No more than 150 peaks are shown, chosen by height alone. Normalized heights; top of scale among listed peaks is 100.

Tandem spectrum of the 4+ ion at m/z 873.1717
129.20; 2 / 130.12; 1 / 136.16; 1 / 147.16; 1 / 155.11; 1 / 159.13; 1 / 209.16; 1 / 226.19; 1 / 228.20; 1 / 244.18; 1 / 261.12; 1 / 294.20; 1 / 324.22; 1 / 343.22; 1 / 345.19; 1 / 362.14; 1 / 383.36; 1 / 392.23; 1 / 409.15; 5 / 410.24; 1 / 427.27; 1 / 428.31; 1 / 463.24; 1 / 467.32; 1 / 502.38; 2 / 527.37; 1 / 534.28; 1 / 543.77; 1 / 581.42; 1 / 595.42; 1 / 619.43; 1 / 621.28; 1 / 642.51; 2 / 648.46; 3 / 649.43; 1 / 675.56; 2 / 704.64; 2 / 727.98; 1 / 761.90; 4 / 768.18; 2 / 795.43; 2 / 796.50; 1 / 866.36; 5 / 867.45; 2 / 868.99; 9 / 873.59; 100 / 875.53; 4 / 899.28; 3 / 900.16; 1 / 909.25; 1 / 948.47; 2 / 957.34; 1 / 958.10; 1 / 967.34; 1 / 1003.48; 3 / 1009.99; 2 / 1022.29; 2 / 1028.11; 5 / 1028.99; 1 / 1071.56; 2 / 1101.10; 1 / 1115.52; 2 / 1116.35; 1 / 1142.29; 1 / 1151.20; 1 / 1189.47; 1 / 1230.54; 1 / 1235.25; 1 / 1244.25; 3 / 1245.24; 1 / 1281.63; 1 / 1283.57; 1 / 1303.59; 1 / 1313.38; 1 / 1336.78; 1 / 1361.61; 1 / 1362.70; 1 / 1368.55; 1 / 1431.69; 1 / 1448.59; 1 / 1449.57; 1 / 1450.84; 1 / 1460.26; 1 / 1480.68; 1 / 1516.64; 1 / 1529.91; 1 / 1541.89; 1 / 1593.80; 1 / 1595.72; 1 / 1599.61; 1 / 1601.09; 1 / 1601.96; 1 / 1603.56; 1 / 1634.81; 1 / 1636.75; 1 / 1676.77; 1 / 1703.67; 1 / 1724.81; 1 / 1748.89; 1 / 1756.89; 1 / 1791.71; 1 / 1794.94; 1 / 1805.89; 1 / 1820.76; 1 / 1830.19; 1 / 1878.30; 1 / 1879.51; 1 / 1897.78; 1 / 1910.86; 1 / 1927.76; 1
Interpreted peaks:
- 868.99: precursor-H2O(4+)
- 1028.11: y28(3+)
- 409.15: b3
- 866.36: y8
- 899.28: b24(3+)
- 1244.25: b22(2+)
- 1003.48: y9
- 867.45: y8+i
- 502.38: y9(2+)
- 795.43: y7
- 1115.52: b30(3+)
- 1009.99: b27(3+)
- 948.47: b25(3+)
- 619.43: b16(3+)
- 1142.29: b21-H2O(2+)
- 796.50: y7+i
- 957.34: y26(3+)
- 1151.20: b21(2+)
- 159.13: imm W
- 967.34: b26(3+)
- 621.28: b5
- 410.24: b3+i
- 1189.47: y10
- 595.42: y10(2+)
- 261.12: y2
- 581.42: b15(3+)
- 147.16: y1
- 1448.59: y13
- 1449.57: y13+i
- 463.24: y4
- 1235.25: b22-H2O(2+)
- 362.14: y3
- 294.20: b2
- 244.18: y2-NH3
- 1361.61: y12
- 392.23: b3-NH3
- 1362.70: y12+i
- 1303.59: b23-H2O(2+)
- 345.19: y3-NH3
- 1634.81: y15
- 1748.89: y16
First choice: RHDPDEADRALQSHLNSVSATWHAFGQTTNK (confident, 99%)
PTMs: none | Formula: C148H225N49O50 | Monoisotopic mass: 3488.6570 Da | Explained intensity: 31% | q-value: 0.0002 | Neutral mass: 3488.658 Da

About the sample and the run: Enzyme used for proteolysis: trypsin. Which instrument and fragmentation? Orbitrap Fusion and HCD. Low-resolution MS/MS; allow 0.5 m/z on fragment masses.